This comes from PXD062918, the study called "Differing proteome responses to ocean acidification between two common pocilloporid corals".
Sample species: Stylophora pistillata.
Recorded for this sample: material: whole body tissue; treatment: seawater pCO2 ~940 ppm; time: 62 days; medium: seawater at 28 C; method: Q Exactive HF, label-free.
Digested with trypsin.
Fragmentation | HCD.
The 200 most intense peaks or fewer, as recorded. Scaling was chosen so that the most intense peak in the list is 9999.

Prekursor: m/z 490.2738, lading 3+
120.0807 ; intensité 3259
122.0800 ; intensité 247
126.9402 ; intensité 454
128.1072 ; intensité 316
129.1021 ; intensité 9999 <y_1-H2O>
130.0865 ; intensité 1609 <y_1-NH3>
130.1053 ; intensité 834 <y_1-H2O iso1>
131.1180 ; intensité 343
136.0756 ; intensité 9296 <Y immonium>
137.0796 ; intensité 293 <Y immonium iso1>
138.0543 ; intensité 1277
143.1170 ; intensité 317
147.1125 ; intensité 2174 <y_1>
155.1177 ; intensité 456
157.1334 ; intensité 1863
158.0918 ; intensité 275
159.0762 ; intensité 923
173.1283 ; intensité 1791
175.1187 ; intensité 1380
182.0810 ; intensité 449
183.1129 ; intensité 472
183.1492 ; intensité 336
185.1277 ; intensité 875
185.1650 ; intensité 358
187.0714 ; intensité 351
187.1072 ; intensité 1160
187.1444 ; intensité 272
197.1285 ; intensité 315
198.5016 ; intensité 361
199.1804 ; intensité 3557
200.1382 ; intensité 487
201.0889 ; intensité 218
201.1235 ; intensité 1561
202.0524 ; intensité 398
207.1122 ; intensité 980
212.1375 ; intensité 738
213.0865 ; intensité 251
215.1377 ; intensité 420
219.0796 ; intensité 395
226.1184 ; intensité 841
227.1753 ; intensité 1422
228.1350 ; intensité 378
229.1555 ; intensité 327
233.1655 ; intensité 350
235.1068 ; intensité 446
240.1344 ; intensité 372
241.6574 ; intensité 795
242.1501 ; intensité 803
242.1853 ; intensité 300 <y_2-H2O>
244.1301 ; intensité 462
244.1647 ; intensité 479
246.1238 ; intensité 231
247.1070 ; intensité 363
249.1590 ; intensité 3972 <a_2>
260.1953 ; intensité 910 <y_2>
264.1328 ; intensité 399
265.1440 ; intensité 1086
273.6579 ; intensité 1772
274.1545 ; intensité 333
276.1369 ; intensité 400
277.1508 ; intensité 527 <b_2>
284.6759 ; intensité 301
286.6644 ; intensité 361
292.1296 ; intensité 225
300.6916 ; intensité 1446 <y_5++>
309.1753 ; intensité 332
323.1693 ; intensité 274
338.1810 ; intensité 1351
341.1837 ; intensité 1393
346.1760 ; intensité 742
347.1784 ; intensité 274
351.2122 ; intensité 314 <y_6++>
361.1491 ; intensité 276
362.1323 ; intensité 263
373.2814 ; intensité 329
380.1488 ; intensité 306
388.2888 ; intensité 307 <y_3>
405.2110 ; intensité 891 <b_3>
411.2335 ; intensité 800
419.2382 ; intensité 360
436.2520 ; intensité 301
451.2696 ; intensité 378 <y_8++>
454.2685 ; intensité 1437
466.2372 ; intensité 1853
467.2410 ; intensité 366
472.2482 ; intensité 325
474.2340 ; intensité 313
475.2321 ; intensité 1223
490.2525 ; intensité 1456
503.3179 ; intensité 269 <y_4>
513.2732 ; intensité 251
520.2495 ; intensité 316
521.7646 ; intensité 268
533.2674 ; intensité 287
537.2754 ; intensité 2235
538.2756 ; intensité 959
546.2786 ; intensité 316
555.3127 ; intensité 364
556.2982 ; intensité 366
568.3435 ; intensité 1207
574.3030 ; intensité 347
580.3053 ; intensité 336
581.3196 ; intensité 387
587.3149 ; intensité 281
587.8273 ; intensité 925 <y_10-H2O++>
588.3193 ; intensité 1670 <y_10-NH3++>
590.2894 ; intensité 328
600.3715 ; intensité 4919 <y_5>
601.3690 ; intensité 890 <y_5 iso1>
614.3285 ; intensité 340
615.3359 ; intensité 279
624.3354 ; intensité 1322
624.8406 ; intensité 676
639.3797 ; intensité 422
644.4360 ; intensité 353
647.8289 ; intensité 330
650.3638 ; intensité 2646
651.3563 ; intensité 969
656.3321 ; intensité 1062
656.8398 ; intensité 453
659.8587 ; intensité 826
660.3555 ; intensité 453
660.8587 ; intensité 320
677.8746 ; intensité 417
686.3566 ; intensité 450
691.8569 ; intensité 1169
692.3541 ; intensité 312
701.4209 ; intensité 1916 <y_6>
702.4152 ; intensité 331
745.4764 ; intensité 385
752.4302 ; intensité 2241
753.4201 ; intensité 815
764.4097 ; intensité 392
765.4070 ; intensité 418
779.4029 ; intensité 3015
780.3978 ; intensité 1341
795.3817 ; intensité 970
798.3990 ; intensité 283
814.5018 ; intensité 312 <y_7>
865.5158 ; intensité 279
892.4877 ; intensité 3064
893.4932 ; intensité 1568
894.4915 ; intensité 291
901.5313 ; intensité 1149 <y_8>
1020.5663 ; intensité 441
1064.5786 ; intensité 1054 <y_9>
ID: YLQYSITPDKIK
ID confidence: confident, 99%
Modified residues: none
Elemental formula: C69H109N15O20
Error: +1.5 ppm
Share of listed intensity explained: 34%
Backbone bonds with an ion: 10 of 11
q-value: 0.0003
From protein: Aminopeptidase N (Anpep, A0A2B4S1E3)
Measured neutral mass: 1467.800 Da
Order not shown by the fragments: Y1-L2
Probably co-isolated: AM(ox)KQVAGSM(ox)KLELAQYR, charge 4, m/z 489.76; its peaks: y_1 175.12, b_2 219.08, y_2 338.18, y_3 466.24, b_4 475.23, y_4 537.28, b_5 574.30, y_5 650.36, y_6 779.40, y_7 892.49